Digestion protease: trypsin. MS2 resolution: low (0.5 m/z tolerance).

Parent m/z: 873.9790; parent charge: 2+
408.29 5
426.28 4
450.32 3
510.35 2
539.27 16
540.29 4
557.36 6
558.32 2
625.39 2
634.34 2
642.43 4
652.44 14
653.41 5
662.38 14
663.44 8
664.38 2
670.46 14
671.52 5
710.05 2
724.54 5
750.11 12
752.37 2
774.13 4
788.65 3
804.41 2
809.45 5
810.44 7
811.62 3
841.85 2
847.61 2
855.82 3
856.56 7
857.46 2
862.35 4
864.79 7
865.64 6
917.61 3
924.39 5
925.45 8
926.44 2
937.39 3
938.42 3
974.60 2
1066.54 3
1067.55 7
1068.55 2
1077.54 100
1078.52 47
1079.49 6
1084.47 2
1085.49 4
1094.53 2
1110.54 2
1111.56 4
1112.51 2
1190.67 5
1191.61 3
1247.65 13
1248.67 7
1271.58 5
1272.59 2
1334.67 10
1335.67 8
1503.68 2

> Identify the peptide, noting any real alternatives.
ISVLSGIPVEEIEYAK, high

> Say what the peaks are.
510.35 → y4
539.27 → b6-H2O or y9 2+
557.36 → b6
558.32 → b6 M+1
642.43 → a7
652.44 → b7-H2O
670.46 → b7
671.52 → b7 M+1
724.54 → y13 2+
752.37 → y6
774.13 → y14 2+
1077.54 → y9
1078.52 → y9 M+1
1190.67 → y10
1191.61 → y10 M+1
1247.65 → y11
1248.67 → y11 M+1
1334.67 → y12
1335.67 → y12 M+1

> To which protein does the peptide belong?
Ubiquitin carboxyl-terminal hydrolase 47 (A0A8W8JDS6), residues 1045 to 1060; it is shared, with other genes numbering 2.

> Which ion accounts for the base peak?
The peak at m/z 1077.54 is assigned to y9, which represents the last 9 residues (PVEEIEYAK), charge 1+.

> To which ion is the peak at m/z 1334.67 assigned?
m/z 1334.67 is due to y12, that is, the last 12 residues (SGIPVEEIEYAK), charge 1+.

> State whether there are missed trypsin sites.
The peptide contains none.